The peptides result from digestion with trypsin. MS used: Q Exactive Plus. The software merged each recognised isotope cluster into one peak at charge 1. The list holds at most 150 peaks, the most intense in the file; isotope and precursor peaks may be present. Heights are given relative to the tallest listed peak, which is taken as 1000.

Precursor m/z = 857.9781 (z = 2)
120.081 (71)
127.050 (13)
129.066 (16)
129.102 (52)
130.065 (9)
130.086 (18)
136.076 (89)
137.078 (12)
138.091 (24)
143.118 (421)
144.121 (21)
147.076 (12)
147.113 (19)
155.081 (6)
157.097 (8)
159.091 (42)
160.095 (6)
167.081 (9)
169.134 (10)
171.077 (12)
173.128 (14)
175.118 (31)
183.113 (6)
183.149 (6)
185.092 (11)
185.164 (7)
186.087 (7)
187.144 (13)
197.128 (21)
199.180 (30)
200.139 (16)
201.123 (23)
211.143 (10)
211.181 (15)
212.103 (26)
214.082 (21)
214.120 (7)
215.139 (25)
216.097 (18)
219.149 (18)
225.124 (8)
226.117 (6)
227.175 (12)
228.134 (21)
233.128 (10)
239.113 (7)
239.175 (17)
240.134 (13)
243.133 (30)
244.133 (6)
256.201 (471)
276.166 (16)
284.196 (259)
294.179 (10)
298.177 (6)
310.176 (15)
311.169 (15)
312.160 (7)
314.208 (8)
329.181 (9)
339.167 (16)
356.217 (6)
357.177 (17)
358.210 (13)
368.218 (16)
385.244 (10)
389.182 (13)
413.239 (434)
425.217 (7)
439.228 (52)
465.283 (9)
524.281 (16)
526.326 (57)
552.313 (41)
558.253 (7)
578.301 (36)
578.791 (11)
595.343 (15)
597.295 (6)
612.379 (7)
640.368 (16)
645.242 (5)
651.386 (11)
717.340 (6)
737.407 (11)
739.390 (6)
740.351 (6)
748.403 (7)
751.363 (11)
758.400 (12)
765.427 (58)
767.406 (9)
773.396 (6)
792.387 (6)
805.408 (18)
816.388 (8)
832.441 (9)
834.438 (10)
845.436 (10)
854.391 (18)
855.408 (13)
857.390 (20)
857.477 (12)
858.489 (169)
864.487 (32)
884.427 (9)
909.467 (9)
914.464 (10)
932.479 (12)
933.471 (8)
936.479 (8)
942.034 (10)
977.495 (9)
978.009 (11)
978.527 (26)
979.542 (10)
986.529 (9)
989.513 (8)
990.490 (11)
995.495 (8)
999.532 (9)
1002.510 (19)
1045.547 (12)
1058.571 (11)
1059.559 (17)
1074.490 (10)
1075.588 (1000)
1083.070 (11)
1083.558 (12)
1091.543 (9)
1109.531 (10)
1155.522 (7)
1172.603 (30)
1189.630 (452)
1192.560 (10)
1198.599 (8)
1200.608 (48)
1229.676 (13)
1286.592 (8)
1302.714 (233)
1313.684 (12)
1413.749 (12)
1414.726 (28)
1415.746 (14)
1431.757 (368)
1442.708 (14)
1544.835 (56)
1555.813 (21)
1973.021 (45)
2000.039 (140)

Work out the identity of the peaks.
136.076: immonium Y, 137.078: immonium Y iso1, 143.118: a1, 144.121: a1 iso1, 175.118: y1, 200.139: internal LN-CO, 212.103: internal NP, 214.120: internal NV, 215.139: internal LE-CO, 225.124: internal LE-H2O, 228.134: internal LN, 243.133: internal LE, 256.201: a2, 276.166: y2, 284.196: b2, 311.169: internal PNV, 339.167: internal ELN-H2O, 356.217: internal LEL, 357.177: internal ELN, 385.244: a3, 413.239: b3, 439.228: y3, 524.281: internal PNVNV, 526.326: b4, 552.313: y4, 640.368: b5, 651.386: y5, 737.407: b6, 748.403: y6-NH3, 765.427: y6, 834.438: b7-NH3, 864.487: y7, 978.527: y8, 1058.571: y9-NH3, 1075.588: y9, 1172.603: y10-NH3, 1189.630: y10, 1302.714: y11, 1413.749: y12-H2O, 1414.726: y12-NH3, 1431.757: y12, 1544.835: y13

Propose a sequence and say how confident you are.
(cam)-ILELNPNVNVIYTR 0.85